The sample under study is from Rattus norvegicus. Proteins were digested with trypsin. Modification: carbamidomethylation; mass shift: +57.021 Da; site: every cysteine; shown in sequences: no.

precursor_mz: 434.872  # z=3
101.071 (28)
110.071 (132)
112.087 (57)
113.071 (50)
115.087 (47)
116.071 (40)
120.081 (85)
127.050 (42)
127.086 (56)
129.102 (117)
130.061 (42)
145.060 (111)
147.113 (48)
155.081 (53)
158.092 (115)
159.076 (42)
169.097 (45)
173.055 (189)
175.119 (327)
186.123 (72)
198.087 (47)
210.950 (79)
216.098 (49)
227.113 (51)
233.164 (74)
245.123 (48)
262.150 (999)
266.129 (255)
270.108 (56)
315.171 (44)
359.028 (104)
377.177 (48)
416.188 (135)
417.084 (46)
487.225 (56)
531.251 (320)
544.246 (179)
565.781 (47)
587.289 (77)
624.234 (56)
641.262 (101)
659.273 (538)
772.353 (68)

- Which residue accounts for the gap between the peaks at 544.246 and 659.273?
  The step is 115.027; aspartate (D) has residue mass 115.027 and matches it.

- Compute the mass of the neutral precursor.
  1301.594 Da, which is the difference m/z − 1.00728 multiplied by 3.

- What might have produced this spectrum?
  1. DGASRGDLPGDSR, probability 0.99

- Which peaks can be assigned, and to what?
  immonium R-NH3 = 112.087, PG-CO internal = 127.086, a2 = 145.060, PG internal = 155.081, y1-NH3 = 158.092, AS internal = 159.076, b2 = 173.055, y1 = 175.119, a3 = 216.098, y2-NH3 = 245.123, y2 = 262.150, y5^2+ = 266.129, PGD internal = 270.108, y3 = 377.177, y4-H2O = 416.188, b5 = 487.225, y5 = 531.251, b6 = 544.246, y11^2+ = 565.781, b7-H2O = 641.262, b7 = 659.273, b8 = 772.353

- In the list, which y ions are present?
  y1, y2, y3, y5 and y11.

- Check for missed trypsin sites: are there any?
  Missed cleavage count: 1; located after R5.

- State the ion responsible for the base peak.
  mz=262.150; ion=y2; description=the last 2 residues (SR), charge 1+

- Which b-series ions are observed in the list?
  b2, b5, b6, b7 and b8.